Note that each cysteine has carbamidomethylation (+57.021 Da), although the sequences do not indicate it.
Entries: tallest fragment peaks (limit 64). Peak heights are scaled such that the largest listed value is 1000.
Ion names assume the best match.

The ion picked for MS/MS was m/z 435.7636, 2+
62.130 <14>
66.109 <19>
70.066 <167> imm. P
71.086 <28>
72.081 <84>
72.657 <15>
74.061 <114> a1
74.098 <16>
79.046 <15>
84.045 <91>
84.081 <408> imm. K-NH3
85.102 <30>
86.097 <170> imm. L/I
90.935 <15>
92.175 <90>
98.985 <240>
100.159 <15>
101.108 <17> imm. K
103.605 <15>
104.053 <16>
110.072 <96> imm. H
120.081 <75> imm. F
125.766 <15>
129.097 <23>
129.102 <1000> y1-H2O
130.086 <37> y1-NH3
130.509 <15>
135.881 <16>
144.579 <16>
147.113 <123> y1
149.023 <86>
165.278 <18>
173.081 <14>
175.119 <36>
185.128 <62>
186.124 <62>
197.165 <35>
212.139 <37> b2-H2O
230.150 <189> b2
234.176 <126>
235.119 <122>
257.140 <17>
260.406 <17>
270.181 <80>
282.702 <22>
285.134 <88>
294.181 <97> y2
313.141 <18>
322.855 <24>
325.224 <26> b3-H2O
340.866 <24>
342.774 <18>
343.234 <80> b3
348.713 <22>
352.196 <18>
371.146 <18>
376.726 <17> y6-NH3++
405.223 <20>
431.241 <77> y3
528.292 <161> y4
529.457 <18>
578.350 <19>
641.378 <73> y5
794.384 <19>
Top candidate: TKLPHFK
Confidence: near certain, 99%
Modifications: none | Elemental formula: C42H67N11O9 | Calculated monoisotopic mass: 869.5123 Da | Error: +0.4 ppm | Taxon: Aliivibrio salmonicida

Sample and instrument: Sampled organism(s): Aliivibrio salmonicida LFI1238. The sample: strain: LFI1238; medium: minimal medium with 1% beta-chitin as sole carbon source; time: mid-exponential phase. Digestion: trypsin. Instrument = Q Exactive; fragmentation = HCD.